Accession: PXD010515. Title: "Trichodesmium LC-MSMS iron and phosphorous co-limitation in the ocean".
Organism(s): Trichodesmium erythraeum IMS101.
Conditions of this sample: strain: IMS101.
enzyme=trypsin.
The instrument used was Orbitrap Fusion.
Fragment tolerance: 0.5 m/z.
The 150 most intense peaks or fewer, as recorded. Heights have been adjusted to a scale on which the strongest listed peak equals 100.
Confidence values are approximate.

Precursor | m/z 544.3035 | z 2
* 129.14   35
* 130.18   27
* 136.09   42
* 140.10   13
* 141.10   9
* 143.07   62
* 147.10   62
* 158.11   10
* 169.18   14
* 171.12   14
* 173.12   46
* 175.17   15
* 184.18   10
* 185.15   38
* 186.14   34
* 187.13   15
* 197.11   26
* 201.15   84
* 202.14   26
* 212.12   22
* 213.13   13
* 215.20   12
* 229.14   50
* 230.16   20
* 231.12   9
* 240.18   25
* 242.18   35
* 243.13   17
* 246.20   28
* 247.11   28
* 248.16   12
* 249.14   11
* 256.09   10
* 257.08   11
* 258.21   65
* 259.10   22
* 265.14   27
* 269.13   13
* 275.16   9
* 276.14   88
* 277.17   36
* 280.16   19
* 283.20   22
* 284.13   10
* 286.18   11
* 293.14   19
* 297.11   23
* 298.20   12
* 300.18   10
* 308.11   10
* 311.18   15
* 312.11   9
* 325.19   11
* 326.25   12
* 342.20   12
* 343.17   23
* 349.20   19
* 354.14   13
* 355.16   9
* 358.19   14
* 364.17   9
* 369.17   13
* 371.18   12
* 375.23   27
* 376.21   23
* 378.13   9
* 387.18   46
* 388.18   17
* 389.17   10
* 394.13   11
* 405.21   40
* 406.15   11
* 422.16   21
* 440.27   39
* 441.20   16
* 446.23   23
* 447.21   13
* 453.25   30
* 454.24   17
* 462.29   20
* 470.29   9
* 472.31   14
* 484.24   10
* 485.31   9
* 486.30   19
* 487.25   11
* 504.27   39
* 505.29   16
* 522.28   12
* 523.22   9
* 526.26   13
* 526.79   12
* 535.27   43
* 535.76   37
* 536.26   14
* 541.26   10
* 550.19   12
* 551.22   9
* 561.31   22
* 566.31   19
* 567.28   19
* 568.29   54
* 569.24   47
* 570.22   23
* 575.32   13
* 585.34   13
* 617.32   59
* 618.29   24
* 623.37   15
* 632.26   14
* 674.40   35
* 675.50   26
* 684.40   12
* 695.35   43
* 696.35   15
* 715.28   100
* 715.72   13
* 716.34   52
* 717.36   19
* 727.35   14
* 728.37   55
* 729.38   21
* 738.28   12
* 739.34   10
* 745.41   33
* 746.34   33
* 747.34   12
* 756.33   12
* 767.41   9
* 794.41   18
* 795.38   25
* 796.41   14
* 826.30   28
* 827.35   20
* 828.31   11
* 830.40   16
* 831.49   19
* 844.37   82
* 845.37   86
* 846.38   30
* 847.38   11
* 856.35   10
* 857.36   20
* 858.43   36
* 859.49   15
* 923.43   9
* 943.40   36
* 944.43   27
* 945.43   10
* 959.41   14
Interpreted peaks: y1 = 147.10 | y2 = 276.14 | y3 = 375.23 | y4 = 504.27 | y5 = 617.32 | y6 = 745.41 | y7 = 858.43 | b3 = 343.17 | y1-H2O = 129.14 | y3-NH3 = 358.19 | b2-H2O = 212.12 | b3-H2O = 325.19 | b3-NH3 = 326.25 | b4-H2O = 453.25 | b5-H2O = 566.31 | b6-H2O = 695.35 | b7-H2O = 794.41 | b7-NH3 = 795.38 | b8-H2O = 923.43 | parent-H2O 2+ = 535.27 | y4 iso1 = 505.29 | y5 iso1 = 618.29 | b7-NH3 iso1 = 796.41 | y7 iso1 = 859.49
Peptide: QTLQIEVEK 0.99
Modifications: none; Formula: C47H82N12O17; Mass error: +0.3 ppm; Organism: Trichodesmium erythraeum; Measured neutral mass: 1086.592 Da